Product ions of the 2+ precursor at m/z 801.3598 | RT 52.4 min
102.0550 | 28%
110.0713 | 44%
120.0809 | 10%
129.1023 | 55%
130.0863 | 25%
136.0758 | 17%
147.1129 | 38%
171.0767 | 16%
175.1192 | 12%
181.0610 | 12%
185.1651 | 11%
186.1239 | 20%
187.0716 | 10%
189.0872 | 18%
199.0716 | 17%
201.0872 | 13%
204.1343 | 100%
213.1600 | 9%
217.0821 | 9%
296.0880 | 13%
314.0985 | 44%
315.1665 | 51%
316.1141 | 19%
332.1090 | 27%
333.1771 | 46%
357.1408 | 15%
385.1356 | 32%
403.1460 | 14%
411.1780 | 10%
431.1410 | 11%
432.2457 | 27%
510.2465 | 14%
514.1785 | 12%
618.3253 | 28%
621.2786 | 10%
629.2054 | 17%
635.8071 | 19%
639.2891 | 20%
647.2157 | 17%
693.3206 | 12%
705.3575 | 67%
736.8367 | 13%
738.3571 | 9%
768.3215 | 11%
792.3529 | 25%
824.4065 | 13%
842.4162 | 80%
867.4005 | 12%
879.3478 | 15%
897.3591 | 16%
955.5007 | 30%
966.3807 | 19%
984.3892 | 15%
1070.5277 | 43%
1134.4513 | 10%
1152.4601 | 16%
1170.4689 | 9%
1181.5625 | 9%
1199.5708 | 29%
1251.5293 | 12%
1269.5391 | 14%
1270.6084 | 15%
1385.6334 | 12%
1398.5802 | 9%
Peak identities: y2 204.1343, y7 842.4162, y6 705.3575, y1-H2O 129.1023, y3-H2O 315.1665, y3 333.1771, b3-H2O 314.0985, imm. H 110.0713, y9 1070.5277, y1 147.1129, b4-H2O 385.1356, y8 955.5007, y10 1199.5708, y5 618.3253, a1 102.0550, y4 432.2457, b3 332.1090, precursor-H2O²⁺ 792.3529, y1-NH3 130.0863, y2-H2O 186.1239, b9-H2O 966.3807, y11²⁺ 635.8071, int(DAE) 316.1141, a2 189.0872, b2-H2O 199.0716, b6-H2O 629.2054, b6 647.2157, b8 897.3591, b10-H2O 1152.4601, y11 1270.6084, b9 984.3892, b8-H2O 879.3478, b4 403.1460, b11 1269.5391, int(HSWV) 510.2465, int(AE) 201.0872, y13²⁺ 736.8367, y7-H2O 824.4065, y12²⁺ 693.3206, b11-H2O 1251.5293, y12 1385.6334, b5-H2O 514.1785, int(DAED) 431.1410, int(DA) 187.0716, int(HSW) 411.1780, b12 1398.5802, b10 1170.4689, b2 217.0821, y10-H2O 1181.5625
Peptide: ESDAEDIHSWVEGK (confidence 0.99)
Mods: none
Molecular formula: C68H100N18O27
Calculated mass: 1600.7005 Da
Explained intensity: 87%
Cleavages seen: 13 of 13
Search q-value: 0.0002
Peptide ends: one end was not made by the enzyme
Stretches of unproven order: none

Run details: The protein sample was treated with trypsin for digestion. The technique used to fragment the peptides was HCD.